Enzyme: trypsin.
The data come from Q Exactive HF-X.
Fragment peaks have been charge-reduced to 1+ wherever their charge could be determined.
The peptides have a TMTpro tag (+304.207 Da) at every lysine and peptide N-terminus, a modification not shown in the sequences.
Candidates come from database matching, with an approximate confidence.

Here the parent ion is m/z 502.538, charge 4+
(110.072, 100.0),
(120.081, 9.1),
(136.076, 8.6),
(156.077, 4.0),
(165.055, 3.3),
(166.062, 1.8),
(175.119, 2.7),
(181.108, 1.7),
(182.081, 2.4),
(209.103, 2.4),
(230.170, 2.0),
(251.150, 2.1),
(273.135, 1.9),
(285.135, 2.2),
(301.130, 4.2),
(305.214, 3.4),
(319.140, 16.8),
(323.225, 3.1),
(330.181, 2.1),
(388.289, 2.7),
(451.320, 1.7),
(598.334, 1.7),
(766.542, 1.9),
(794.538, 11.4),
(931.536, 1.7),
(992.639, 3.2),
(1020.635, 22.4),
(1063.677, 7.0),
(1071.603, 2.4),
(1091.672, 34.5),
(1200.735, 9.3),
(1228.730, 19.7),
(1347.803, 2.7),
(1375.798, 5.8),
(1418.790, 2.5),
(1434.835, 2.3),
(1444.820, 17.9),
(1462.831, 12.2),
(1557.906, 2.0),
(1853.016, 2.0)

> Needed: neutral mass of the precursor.
The neutral mass is 2006.123 Da, from (m/z − 1.00728) × 4.

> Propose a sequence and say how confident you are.
GKPEAHFSLIHY
Posterior probability: 0.99

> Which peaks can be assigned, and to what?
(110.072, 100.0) H immonium,
(120.081, 9.1) F immonium,
(136.076, 8.6) Y immonium,
(156.077, 4.0) unassigned,
(165.055, 3.3) unassigned,
(166.062, 1.8) unassigned,
(175.119, 2.7) unassigned,
(181.108, 1.7) AH-CO internal,
(182.081, 2.4) y1,
(209.103, 2.4) AH internal,
(230.170, 2.0) unassigned,
(251.150, 2.1) IH internal,
(273.135, 1.9) unassigned,
(285.135, 2.2) HF internal,
(301.130, 4.2) y2-H2O,
(305.214, 3.4) tag ion,
(319.140, 16.8) y2,
(323.225, 3.1) unassigned,
(330.181, 2.1) unassigned,
(388.289, 2.7) unassigned,
(451.320, 1.7) unassigned,
(598.334, 1.7) unassigned,
(766.542, 1.9) a2,
(794.538, 11.4) b2,
(931.536, 1.7) unassigned,
(992.639, 3.2) a4,
(1020.635, 22.4) b4,
(1063.677, 7.0) a5,
(1071.603, 2.4) unassigned,
(1091.672, 34.5) b5,
(1200.735, 9.3) a6,
(1228.730, 19.7) b6,
(1347.803, 2.7) a7,
(1375.798, 5.8) b7,
(1418.790, 2.5) unassigned,
(1434.835, 2.3) a8,
(1444.820, 17.9) b8-H2O,
(1462.831, 12.2) b8,
(1557.906, 2.0) b9-H2O,
(1853.016, 2.0) unassigned

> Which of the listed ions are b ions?
b2, b4, b5, b6, b7 and b8.

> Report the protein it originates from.
Myosin-1 (MYH1, P12882), residues 574 to 585 (other genes whose proteins hold it: 1).

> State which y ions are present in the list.
y1 and y2.

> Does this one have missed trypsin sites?
There are none.